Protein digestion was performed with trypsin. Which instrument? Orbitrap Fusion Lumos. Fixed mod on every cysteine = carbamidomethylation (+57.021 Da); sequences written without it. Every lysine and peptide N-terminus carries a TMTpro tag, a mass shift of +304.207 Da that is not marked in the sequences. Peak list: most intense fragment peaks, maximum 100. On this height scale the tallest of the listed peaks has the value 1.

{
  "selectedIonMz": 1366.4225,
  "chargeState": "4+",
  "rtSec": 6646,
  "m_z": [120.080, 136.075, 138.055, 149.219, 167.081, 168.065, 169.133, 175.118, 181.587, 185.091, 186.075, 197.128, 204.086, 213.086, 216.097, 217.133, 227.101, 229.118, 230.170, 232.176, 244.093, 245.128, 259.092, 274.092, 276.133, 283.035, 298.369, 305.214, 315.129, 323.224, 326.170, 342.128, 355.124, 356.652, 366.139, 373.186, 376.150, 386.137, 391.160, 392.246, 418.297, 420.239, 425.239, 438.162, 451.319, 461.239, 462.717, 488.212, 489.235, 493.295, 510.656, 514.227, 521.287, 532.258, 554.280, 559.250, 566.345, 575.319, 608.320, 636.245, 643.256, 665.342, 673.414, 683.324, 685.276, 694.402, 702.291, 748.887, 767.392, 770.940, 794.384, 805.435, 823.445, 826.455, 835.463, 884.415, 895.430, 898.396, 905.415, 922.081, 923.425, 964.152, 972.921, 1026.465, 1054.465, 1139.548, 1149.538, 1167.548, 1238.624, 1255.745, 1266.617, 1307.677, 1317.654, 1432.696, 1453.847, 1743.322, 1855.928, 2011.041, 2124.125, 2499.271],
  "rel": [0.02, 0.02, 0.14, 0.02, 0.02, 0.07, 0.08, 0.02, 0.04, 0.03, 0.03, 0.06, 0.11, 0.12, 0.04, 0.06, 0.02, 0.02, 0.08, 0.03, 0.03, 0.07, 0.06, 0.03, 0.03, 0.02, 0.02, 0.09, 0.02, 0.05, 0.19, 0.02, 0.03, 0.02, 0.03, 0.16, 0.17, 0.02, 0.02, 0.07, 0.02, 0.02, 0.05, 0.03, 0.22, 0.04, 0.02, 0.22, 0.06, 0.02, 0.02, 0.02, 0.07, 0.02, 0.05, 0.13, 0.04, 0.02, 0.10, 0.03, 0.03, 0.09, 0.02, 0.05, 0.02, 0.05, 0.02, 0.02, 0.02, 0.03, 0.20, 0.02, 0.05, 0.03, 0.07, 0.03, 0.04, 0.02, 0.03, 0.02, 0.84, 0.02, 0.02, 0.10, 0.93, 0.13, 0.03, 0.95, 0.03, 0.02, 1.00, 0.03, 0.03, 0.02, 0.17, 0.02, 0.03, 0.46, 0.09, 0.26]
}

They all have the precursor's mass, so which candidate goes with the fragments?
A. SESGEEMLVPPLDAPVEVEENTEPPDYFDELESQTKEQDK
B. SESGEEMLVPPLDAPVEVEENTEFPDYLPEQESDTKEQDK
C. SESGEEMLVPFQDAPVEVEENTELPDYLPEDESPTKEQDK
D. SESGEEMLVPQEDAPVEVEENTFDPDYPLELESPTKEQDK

C, SESGEEMLVPFQDAPVEVEENTELPDYLPEDESPTKEQDK. Tally of matched b and y ions: 15 for A, 15 for B, 21 for C and 18 for D.

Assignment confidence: 0.99
Annotated peaks: y1 +K (451.32), y2 +D (566.35), y3 +Q (694.40), y4 +E (823.45), y5 +K (1255.75), y7 +PT (1453.85), y8++ +S (770.94), y9++ +E (835.46), y12 +PED (2011.04), y13 +L (2124.13), y16 +PDY (2499.27), y32+++ (1432.70), b1 +S (392.25), b2 +E (521.29), b3 +S (608.32), b4 +G (665.34), b5 +E (794.38), b6 +E (923.43), b7 +M (1054.47), b8 +L (1167.55), b9 +V (1266.62), y4-H2O (805.44), y9-H2O++ (826.46), b6-H2O (905.42), b8-H2O (1149.54), a2 (493.30), a6 (895.43), a7 (1026.47), a8 (1139.55), a9 (1238.62), internal SP-H2O (167.08), internal VP-CO (169.13), internal SP (185.09), internal VP (197.13), internal PD (213.09), internal NT (216.10), internal PF-CO (217.13), internal PE (227.10), internal VE (229.12), internal QD (244.09), internal PF (245.13), internal EE (259.09), internal FQ (276.13), internal QDA (315.13), internal PVE (326.17), internal PED (342.13), internal PFQ (373.19), internal PDY (376.15), internal FQD (391.16), internal PVEV (425.24), internal PFQD (488.21), internal LPDY (489.24), internal PVEVE (554.28), internal PFQDA (559.25), internal PVEVEE (683.32), imm. F (120.08), imm. Y (136.08), intact tag (305.21)